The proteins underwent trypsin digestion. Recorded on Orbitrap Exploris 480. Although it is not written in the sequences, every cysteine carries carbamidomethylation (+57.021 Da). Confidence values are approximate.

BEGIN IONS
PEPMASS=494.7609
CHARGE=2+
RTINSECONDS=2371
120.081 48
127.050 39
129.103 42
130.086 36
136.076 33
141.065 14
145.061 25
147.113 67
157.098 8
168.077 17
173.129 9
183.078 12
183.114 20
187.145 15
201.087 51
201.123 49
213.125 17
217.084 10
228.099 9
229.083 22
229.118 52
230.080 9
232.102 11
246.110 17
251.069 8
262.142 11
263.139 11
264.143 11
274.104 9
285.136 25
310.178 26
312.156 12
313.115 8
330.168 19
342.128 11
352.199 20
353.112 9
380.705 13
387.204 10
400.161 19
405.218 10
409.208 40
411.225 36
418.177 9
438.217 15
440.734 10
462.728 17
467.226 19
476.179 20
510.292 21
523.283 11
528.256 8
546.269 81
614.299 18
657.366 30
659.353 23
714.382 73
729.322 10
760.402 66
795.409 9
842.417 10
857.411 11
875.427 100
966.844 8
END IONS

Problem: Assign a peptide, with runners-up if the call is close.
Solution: LDTIHFDK
Match probability: 99%

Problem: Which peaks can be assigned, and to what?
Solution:
m/z 875.427: y7
m/z 546.269: y4
m/z 147.113: y1
m/z 760.402: y6
m/z 229.118: b2
m/z 201.123: a2
m/z 120.081: immonium F
m/z 129.103: y1-H2O
m/z 409.208: y3
m/z 130.086: y1-NH3
m/z 285.136: internal-HF
m/z 659.353: y5
m/z 352.199: internal-TIH
m/z 467.226: internal-DTIH
m/z 330.168: b3
m/z 400.161: internal-HFD
m/z 438.217: y7++
m/z 380.705: y6++
m/z 312.156: b3-H2O
m/z 857.411: y7-H2O
m/z 262.142: y2
m/z 842.417: b7
m/z 217.084: internal-DT
m/z 528.256: y4-H2O

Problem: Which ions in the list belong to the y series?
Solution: y1, y2, y3, y4, y5, y6 and y7.